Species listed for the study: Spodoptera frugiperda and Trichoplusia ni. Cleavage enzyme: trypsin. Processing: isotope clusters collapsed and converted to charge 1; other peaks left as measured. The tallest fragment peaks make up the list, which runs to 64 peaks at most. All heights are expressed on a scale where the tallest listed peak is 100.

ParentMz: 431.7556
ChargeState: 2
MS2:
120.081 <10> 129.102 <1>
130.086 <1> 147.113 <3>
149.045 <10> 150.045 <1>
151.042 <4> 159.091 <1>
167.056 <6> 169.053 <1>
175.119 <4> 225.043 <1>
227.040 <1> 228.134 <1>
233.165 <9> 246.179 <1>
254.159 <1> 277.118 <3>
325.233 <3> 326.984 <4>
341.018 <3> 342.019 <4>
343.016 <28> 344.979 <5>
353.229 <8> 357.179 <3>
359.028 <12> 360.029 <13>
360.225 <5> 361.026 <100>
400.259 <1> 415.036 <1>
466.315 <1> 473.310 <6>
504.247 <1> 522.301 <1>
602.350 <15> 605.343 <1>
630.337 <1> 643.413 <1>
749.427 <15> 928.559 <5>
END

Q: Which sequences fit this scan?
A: IFEINVK 99%

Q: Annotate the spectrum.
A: 120.081 immonium F, 129.102 y1-H2O, 130.086 y1-NH3, 147.113 y1, 233.165 a2, 246.179 y2, 357.179 EIN internal, 360.225 y3, 473.310 y4, 504.247 FEIN internal, 602.350 y5, 749.427 y6

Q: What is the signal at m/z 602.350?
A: m/z 602.350 = y5; the last 5 residues (EINVK), charge 1+.

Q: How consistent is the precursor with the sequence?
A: Calculated m/z 431.7553 implies an error of +0.7 ppm.

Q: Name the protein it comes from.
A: SFRICE_000871 (LOC118272874, A0A2H1VNY5, Spodoptera frugiperda), residues 139 to 145 (not unique: other genes encoding it, 1).

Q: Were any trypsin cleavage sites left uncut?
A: No missed sites.